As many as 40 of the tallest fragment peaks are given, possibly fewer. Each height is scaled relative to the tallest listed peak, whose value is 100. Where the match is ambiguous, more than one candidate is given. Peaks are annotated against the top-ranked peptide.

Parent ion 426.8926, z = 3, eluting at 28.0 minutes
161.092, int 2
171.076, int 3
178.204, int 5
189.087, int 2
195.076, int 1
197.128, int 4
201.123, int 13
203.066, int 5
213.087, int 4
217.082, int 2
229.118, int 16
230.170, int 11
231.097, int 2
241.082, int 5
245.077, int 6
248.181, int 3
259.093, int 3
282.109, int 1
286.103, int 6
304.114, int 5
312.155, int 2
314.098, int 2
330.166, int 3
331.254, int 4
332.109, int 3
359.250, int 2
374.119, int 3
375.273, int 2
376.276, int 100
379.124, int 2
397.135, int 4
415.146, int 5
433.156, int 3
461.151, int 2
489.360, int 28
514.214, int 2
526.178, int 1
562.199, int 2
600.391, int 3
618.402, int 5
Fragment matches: y1 376.276; y2 489.360; y3 618.402; b2 229.118; b3 330.166; y1-17 359.250; y3-18 600.391; b3-18 312.155; b5-18 514.214; a2 201.123; internal TS-28 161.092; internal TS-18 171.076; internal TS 189.087; internal SD 203.066; internal ET-18 213.087; internal DE-28 217.082; internal ET 231.097; internal EE-18 241.082; internal DE 245.077; internal EE 259.093; internal TSD-18 286.103; internal TSD 304.114; internal SDE-18 314.098; internal SDE 332.109; internal DEE 374.119; internal ETSD 433.156; internal SDEE 461.151; tag ion 230.170
Possible sequences:
- VETSDEEIK[+229.1629] (99%)
PTMs: a TMT 6/10/11-plex tag on K9; Molecular formula: C51[13C]4H92N11[15N]O22; Precursor error: +0.5 ppm; Explained intensity: 88%; Backbone bonds with an ion: 5 of 8; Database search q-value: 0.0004; Precursor neutral mass: 1277.656 Da; Order taken from the database: V1-E2, S4-E6

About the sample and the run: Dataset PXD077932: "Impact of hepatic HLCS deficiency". Derived from Mus musculus. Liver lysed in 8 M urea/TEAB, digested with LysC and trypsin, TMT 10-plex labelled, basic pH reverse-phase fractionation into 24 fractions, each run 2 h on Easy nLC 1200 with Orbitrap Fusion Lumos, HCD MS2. Recorded for this sample: run type: fraction series; material: liver; genotype: Hlcs floxed; time: 24 h fasted; tmt mix: eGFP-injected control and iCre-injected Hlcs liver knockout; fraction: 12. The proteins underwent trypsin digestion. The peptide ions were fragmented by HCD; the mass spectrometer was Orbitrap Fusion Lumos.